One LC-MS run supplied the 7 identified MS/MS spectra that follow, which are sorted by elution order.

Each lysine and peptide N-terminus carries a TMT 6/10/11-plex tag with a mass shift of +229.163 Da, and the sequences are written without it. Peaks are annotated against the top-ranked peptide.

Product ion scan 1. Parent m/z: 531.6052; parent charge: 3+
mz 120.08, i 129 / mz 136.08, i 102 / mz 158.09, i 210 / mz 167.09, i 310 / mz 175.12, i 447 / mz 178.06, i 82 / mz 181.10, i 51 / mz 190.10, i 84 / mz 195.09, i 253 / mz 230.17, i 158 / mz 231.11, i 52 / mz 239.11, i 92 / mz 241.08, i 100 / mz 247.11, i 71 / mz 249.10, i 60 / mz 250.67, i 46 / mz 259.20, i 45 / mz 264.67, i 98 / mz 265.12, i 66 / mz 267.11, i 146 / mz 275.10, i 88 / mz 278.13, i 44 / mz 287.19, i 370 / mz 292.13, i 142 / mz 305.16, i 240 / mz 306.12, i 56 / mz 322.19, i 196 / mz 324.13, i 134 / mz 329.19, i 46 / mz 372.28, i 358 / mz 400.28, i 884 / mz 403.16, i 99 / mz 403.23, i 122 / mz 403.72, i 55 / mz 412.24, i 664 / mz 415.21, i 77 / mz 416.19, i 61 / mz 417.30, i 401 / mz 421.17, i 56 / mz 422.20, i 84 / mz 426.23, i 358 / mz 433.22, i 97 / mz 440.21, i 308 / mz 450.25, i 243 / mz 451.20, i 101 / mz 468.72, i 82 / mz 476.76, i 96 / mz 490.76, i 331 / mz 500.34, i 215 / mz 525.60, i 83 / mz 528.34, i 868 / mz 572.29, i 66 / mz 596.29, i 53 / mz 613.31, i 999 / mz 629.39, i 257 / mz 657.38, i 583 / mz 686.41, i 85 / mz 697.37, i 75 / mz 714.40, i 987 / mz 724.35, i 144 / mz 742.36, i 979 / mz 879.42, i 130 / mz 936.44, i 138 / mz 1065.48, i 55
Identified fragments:
| m/z | ion |
|---|---|
| 175.12 | y1 +R |
| 322.19 | y2 +F |
| 450.25 | y3 +Q |
| 613.31 | y4 +Y |
| 742.36 | y5 +E |
| 879.42 | y6 +H |
| 440.21 | y6++ |
| 936.44 | y7 +G |
| 468.72 | y7++ |
| 1065.48 | y8 +E |
| 287.19 | b1 +G |
| 400.28 | b2 +L |
| 528.34 | b3 +Q |
| 657.38 | b4 +E |
| 714.40 | b5 +G |
| 426.23 | b6++ +H |
| 490.76 | b7++ +E |
| 572.29 | b8++ +Y |
| 158.09 | y1-NH3 |
| 305.16 | y2-NH3 |
| 433.22 | y3-NH3 |
| 596.29 | y4-NH3 |
| 724.35 | y5-H2O |
| 697.37 | b5-NH3 |
| 259.20 | a1 |
| 372.28 | a2 |
| 500.34 | a3 |
| 629.39 | a4 |
| 686.41 | a5 |
| 525.60 | precursor-H2O+++ |
| 167.09 | internal-GH-CO |
| 195.09 | internal-GH |
| 239.11 | internal-HE-CO |
| 249.10 | internal-HE-H2O |
| 267.11 | internal-HE |
| 292.13 | internal-YQ |
| 306.12 | internal-EGH-H2O |
| 324.13 | internal-EGH |
| 403.16 | internal-EYQ-H2O |
| 421.17 | internal-EYQ |
| 120.08 | immonium F |
| 136.08 | immonium Y |
| 230.17 | intact tag |
Top hit: GLQEGHEYQFR
Confidence in the match: 99%
Bond coverage: 10 of 10; Order not shown by the fragments: none

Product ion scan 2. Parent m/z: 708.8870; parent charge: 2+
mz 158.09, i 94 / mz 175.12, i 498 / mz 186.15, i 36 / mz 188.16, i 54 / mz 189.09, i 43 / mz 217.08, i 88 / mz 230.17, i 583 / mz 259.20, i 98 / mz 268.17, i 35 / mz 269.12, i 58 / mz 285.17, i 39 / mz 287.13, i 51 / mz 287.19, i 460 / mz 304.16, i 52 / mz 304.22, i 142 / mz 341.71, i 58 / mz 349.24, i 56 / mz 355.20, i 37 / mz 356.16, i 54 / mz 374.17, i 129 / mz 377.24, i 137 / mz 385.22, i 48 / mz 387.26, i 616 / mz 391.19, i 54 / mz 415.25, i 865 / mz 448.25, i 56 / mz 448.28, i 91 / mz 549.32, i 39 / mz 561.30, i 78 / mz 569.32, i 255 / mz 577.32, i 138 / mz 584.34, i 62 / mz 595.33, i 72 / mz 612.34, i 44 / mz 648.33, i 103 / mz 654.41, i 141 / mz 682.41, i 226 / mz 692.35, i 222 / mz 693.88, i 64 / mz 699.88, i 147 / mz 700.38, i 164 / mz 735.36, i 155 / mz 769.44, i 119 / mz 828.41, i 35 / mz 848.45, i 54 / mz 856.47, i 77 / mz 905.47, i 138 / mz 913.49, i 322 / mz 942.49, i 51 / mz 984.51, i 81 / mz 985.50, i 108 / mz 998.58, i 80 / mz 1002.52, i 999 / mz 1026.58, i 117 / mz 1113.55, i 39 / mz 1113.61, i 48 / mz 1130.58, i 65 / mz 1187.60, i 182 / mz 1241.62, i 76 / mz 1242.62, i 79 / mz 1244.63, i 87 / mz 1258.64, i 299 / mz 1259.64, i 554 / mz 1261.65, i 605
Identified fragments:
| m/z | ion |
|---|---|
| 175.12 | y1 +R |
| 304.16 | y2 +E |
| 391.19 | y3 +S |
| 561.30 | y5 +GL |
| 648.33 | y6 +S |
| 735.36 | y7 +S |
| 848.45 | y8 +L |
| 905.47 | y9 +G |
| 1002.52 | y10 +P |
| 1130.58 | y11 +Q |
| 287.19 | b1 +G |
| 415.25 | b2 +Q |
| 569.32 | b4 +PG |
| 682.41 | b5 +L |
| 769.44 | b6 +S |
| 856.47 | b7 +S |
| 913.49 | b8 +G |
| 1026.58 | b9 +L |
| 1113.61 | b10 +S |
| 158.09 | y1-NH3 |
| 287.13 | y2-NH3 |
| 374.17 | y3-NH3 |
| 984.51 | y10-H2O |
| 985.50 | y10-NH3 |
| 1113.55 | y11-NH3 |
| 259.20 | a1 |
| 387.26 | a2 |
| 654.41 | a5 |
| 998.58 | a9 |
| 699.88 | precursor-H2O++ |
| 700.38 | precursor-NH3++ |
| 189.09 | internal-SE-CO |
| 217.08 | internal-SE |
| 268.17 | internal-PGL |
| 355.20 | internal-PGLS |
| 230.17 | intact tag |
Top hit: GQPGLSSGLSER
Confidence in the match: 99%
Bond coverage: 11 of 11; Order not shown by the fragments: none

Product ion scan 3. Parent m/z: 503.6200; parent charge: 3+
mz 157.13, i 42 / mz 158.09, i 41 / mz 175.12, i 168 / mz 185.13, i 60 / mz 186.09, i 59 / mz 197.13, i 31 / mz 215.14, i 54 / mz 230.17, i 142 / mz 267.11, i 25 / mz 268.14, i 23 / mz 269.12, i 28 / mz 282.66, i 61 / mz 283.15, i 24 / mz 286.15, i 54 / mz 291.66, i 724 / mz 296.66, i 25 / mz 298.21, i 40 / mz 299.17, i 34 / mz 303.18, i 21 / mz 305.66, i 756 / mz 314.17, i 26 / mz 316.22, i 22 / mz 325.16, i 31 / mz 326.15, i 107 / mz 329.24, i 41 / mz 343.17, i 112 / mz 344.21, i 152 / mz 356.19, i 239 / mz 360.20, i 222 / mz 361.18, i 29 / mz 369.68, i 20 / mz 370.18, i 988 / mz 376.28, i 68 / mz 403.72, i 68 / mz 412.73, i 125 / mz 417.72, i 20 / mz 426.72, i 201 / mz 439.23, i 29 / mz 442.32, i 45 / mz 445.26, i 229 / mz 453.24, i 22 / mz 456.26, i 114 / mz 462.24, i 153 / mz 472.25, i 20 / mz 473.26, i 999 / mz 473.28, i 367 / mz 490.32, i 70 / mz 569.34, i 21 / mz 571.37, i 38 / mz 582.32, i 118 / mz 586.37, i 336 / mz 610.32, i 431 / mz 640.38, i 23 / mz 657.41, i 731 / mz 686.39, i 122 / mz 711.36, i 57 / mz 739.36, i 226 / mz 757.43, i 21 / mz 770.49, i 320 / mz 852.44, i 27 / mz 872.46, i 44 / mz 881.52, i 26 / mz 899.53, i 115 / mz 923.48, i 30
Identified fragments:
| m/z | ion |
|---|---|
| 175.12 | y1 +R |
| 303.18 | y2 +Q |
| 360.20 | y3 +G |
| 473.28 | y4 +L |
| 586.37 | y5 +I |
| 657.41 | y6 +A |
| 770.49 | y7 +I |
| 899.53 | y8 +E |
| 344.21 | b1 +N |
| 473.26 | b2 +E |
| 610.32 | b3 +H |
| 305.66 | b3++ |
| 739.36 | b4 +E |
| 370.18 | b4++ |
| 852.44 | b5 +I |
| 426.72 | b5++ |
| 923.48 | b6 +A |
| 462.24 | b6++ |
| 158.09 | y1-NH3 |
| 286.15 | y2-NH3 |
| 343.17 | y3-NH3 |
| 456.26 | y4-NH3 |
| 569.34 | y5-NH3 |
| 640.38 | y6-NH3 |
| 881.52 | y8-H2O |
| 296.66 | b3-H2O++ |
| 361.18 | b4-H2O++ |
| 417.72 | b5-H2O++ |
| 453.24 | b6-H2O++ |
| 316.22 | a1 |
| 445.26 | a2 |
| 582.32 | a3 |
| 711.36 | a4 |
| 157.13 | internal-IA-CO |
| 185.13 | internal-IA |
| 186.09 | internal-GQ |
| 267.11 | internal-EH |
| 298.21 | internal-IAI |
| 299.17 | internal-LGQ |
| 314.17 | internal-EIA |
| 230.17 | intact tag |
Top hit: NEHEIAILGQR
Confidence in the match: 99%
Bond coverage: 10 of 10; Order not shown by the fragments: none

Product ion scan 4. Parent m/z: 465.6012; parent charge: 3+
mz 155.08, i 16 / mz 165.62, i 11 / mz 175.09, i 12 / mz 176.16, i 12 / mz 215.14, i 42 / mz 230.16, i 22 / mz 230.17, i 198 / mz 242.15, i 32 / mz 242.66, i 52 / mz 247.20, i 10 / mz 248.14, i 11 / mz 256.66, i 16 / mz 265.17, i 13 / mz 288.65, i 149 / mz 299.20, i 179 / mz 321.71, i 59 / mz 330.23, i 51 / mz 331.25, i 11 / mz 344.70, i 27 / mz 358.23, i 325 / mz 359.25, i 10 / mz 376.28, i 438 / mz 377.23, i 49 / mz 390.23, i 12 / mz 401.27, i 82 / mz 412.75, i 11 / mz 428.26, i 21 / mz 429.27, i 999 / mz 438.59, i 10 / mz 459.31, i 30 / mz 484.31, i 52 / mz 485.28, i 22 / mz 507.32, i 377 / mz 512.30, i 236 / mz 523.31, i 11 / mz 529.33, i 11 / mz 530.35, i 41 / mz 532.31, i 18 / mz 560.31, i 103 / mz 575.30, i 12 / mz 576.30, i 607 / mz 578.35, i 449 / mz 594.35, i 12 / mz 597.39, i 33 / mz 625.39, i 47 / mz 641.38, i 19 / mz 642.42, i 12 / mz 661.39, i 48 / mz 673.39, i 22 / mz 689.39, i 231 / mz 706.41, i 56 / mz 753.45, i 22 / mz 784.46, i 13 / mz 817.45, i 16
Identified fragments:
| m/z | ion |
|---|---|
| 376.28 | y1 +K |
| 507.32 | y2 +M |
| 578.35 | y3 +A |
| 706.41 | y4 +Q |
| 358.23 | b1 +Q |
| 429.27 | b2 +A |
| 576.30 | b3 +M[Oxidation] |
| 689.39 | b4 +L |
| 817.45 | b5 +Q |
| 359.25 | y1-NH3 |
| 512.30 | b3-CH4SO |
| 625.39 | b4-CH4SO |
| 753.45 | b5-CH4SO |
| 330.23 | a1 |
| 401.27 | a2 |
| 661.39 | a4 |
| 242.15 | internal-LQ |
| 230.17 | intact tag |
Top hit: QAM[Oxidation]LQAMK
Confidence in the match: 99%
Bond coverage: 7 of 7; Order not shown by the fragments: none

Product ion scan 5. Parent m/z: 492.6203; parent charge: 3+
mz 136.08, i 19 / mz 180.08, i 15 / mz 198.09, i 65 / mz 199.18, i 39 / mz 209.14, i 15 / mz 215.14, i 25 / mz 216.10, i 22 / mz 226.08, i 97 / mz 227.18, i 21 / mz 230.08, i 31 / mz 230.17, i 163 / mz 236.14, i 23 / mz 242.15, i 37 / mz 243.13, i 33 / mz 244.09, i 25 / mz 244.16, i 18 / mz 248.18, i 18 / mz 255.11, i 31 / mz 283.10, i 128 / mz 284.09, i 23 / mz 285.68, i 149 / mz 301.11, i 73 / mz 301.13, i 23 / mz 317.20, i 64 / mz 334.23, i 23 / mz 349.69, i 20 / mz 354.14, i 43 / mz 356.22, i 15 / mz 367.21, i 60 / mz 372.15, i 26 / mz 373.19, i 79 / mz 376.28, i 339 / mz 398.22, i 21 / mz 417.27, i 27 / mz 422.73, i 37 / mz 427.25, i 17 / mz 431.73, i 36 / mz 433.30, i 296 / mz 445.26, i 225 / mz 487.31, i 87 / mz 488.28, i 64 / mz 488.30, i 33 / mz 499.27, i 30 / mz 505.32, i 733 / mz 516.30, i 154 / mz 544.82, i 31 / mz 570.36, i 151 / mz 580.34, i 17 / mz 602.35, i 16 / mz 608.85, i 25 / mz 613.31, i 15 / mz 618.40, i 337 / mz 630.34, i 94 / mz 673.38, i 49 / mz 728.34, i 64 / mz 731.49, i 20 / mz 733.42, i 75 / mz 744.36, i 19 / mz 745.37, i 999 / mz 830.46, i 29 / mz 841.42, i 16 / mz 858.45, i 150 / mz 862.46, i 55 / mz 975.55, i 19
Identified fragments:
| m/z | ion |
|---|---|
| 376.28 | y1 +K |
| 505.32 | y2 +E |
| 618.40 | y3 +I |
| 731.49 | y4 +L |
| 317.20 | b1 +S |
| 445.26 | b2 +Q |
| 516.30 | b3 +A |
| 630.34 | b4 +N |
| 745.37 | b5 +D |
| 858.45 | b6 +L |
| 487.31 | y2-H2O |
| 244.16 | y2-H2O++ |
| 427.25 | b2-H2O |
| 499.27 | b3-NH3 |
| 613.31 | b4-NH3 |
| 728.34 | b5-NH3 |
| 841.42 | b6-NH3 |
| 417.27 | a2 |
| 488.30 | a3 |
| 602.35 | a4 |
| 830.46 | a6 |
| 199.18 | internal-LI-CO |
| 215.14 | internal-IE-CO |
| 227.18 | internal-LI |
| 230.08 | internal-ND |
| 243.13 | internal-IE |
| 301.11 | internal-AND |
| 356.22 | internal-LIE |
| 230.17 | intact tag |
Top hit: SQANDLIEK
Confidence in the match: 99%
Bond coverage: 8 of 8; Order not shown by the fragments: none

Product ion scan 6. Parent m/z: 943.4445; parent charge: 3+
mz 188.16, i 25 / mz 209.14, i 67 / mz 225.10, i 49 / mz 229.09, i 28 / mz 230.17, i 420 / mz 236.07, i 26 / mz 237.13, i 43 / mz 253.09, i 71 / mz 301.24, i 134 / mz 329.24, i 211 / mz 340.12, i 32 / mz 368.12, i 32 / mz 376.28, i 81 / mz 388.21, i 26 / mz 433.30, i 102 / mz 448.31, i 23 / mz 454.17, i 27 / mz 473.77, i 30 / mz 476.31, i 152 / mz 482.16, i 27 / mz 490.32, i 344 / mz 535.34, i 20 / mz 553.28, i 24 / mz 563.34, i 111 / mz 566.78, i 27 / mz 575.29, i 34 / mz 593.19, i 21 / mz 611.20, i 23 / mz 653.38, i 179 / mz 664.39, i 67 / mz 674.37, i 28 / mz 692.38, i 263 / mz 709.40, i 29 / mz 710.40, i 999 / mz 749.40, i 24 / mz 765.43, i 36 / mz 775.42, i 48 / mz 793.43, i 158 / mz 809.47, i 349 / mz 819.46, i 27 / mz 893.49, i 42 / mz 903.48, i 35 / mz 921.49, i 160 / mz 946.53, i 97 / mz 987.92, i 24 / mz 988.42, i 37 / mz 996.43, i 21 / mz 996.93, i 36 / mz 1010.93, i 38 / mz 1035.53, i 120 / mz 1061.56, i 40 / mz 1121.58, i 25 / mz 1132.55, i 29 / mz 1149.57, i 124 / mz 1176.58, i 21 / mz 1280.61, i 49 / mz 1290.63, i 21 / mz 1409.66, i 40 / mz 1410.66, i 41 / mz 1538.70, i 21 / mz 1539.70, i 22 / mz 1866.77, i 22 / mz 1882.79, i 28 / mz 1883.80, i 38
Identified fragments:
| m/z | ion |
|---|---|
| 376.28 | y1 +K |
| 433.30 | y2 +G |
| 490.32 | y3 +G |
| 653.38 | y4 +Y |
| 710.40 | y5 +G |
| 809.47 | y6 +V |
| 946.53 | y7 +H |
| 473.77 | y7++ |
| 1061.56 | y8 +D |
| 1176.58 | y9 +D |
| 1290.63 | y10 +N |
| 329.24 | b1 +V |
| 476.31 | b2 +F |
| 563.34 | b3 +S |
| 692.38 | b4 +E |
| 793.43 | b5 +T |
| 921.49 | b6 +Q |
| 1035.53 | b7 +N |
| 1149.57 | b8 +N |
| 1280.61 | b9 +M |
| 1409.66 | b10 +E |
| 1538.70 | b11 +E |
| 1882.79 | b14 +NDD |
| 674.37 | b4-H2O |
| 775.42 | b5-H2O |
| 903.48 | b6-H2O |
| 1132.55 | b8-NH3 |
| 301.24 | a1 |
| 448.31 | a2 |
| 535.34 | a3 |
| 664.39 | a4 |
| 765.43 | a5 |
| 893.49 | a6 |
| 1121.58 | a8 |
| 209.14 | internal-HV-CO |
| 225.10 | internal-DH-CO |
| 229.09 | internal-NN |
| 237.13 | internal-HV |
| 253.09 | internal-DH |
| 368.12 | internal-DDH |
| 482.16 | internal-NDDH |
| 230.17 | intact tag |
| 1410.66 | b10 isotope |
| 1539.70 | b11 isotope |
| 1883.80 | b14 isotope |
Top hit: VFSETQNNMEENDDHVGYGGK
Confidence in the match: 99%
Bond coverage: 20 of 20; Order not shown by the fragments: none

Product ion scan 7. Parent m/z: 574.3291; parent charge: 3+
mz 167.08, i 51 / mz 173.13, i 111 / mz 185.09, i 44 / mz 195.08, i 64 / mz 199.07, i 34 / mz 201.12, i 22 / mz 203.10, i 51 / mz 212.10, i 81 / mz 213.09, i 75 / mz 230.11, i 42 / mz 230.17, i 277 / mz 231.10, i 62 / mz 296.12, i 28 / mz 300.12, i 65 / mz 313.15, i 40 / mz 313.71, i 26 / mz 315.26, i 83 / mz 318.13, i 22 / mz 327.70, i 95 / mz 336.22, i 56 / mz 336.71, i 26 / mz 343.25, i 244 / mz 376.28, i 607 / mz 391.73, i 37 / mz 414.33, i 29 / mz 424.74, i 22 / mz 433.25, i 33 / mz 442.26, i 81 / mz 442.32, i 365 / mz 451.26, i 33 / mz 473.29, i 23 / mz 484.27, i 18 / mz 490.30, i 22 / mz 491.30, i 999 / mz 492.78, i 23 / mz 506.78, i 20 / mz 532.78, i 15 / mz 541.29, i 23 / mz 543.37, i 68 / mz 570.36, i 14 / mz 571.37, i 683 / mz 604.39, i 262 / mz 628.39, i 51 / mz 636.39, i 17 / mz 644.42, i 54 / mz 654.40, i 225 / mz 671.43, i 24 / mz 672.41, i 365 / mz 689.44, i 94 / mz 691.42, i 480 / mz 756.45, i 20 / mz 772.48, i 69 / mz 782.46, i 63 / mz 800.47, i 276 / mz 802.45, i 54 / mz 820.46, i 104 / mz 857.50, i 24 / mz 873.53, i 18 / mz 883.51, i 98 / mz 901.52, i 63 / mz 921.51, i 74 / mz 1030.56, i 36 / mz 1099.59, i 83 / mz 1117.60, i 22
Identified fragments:
| m/z | ion |
|---|---|
| 376.28 | y1 +K |
| 491.30 | y2 +D |
| 604.39 | y3 +I |
| 691.42 | y4 +S |
| 820.46 | y5 +E |
| 921.51 | y6 +T |
| 343.25 | b1 +I |
| 442.32 | b2 +V |
| 571.37 | b3 +E |
| 672.41 | b4 +T |
| 800.47 | b5 +Q |
| 901.52 | b6 +T |
| 1030.56 | b7 +E |
| 1117.60 | b8 +S |
| 473.29 | y2-H2O |
| 802.45 | y5-H2O |
| 654.40 | b4-H2O |
| 782.46 | b5-H2O |
| 883.51 | b6-H2O |
| 1099.59 | b8-H2O |
| 315.26 | a1 |
| 414.33 | a2 |
| 543.37 | a3 |
| 644.42 | a4 |
| 772.48 | a5 |
| 873.53 | a6 |
| 173.13 | internal-SI-CO |
| 201.12 | internal-SI |
| 203.10 | internal-ET-CO |
| 212.10 | internal-TQ-H2O |
| 213.09 | internal-ET-H2O |
| 230.11 | internal-TQ |
| 231.10 | internal-ET |
| 300.12 | internal-TES-H2O |
| 318.13 | internal-TES |
| 230.17 | intact tag |
Top hit: IVETQTESIDK
Confidence in the match: 99%
Bond coverage: 10 of 10; Order not shown by the fragments: none

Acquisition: Sample origin: Drosophila melanogaster. The sample: run type: fraction series; strain: w1118; material: thorax (skeletal muscle), male; mixed conditions: age 1 week and 8 weeks; fraction: 9. Protease used: trypsin. Recorded with HCD fragmentation (instrument: Orbitrap Fusion).